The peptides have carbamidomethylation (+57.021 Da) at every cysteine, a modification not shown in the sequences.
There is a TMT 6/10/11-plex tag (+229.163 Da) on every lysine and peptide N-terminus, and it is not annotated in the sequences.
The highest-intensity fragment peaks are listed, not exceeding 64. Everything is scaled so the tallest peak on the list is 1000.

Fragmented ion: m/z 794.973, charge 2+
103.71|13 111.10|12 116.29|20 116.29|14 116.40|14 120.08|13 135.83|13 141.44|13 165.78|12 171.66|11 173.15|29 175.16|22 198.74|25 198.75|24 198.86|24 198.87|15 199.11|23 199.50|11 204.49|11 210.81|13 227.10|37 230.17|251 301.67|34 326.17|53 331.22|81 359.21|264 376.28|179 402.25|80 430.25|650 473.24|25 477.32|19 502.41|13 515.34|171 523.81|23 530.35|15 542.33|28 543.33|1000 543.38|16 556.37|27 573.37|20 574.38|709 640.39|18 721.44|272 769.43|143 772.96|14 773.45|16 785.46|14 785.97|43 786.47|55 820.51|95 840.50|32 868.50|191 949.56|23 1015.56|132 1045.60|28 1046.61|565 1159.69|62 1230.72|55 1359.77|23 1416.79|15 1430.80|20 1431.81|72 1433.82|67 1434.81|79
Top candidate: EALPEVFPTK
ID confidence: 99%
Other possibilities: n/a
Chemical formula: C69[13C]8H123N13[15N]2O20 | Monoisotopic mass: 1587.9278 Da | Bonds covered: 9 of 9 | From protein: HU family DNA-binding protein (DQK91_13840, A0A6P1ZEN4) | Organism: Oceanidesulfovibrio marinus | Neutral mass: 1587.931 Da
Assignments: {"imm. F": 120.08, "int. PT": 199.11, "int. PE": 227.10, "whole tag": 230.17, "int. PEV": 326.17, "a1": 331.22, "b1": 359.21, "y1": 376.28, "a2": 402.25, "b2": 430.25, "int. PEVF": 473.24, "y2": 477.32, "a3": 515.34, "y7++": 523.81, "b3": 543.33, "y3-H2O": 556.37, "y3": 574.38, "b4": 640.39, "y4": 721.44, "b5": 769.43, "p-H2O++": 785.97, "p-H2O++ iso1": 786.47, "y5": 820.51, "a6": 840.50, "b6": 868.50, "y6": 949.56, "b7": 1015.56, "y7": 1046.61, "y8": 1159.69}

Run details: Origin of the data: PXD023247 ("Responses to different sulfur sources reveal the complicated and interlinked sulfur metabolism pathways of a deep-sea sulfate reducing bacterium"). Species: Oceanidesulfovibrio marinus. Conditions of this sample: run type: fraction series; strain: CS1; material: cells. Peptides were generated by digestion with trypsin. Fragment spectra were generated by HCD and measured on Q Exactive Plus.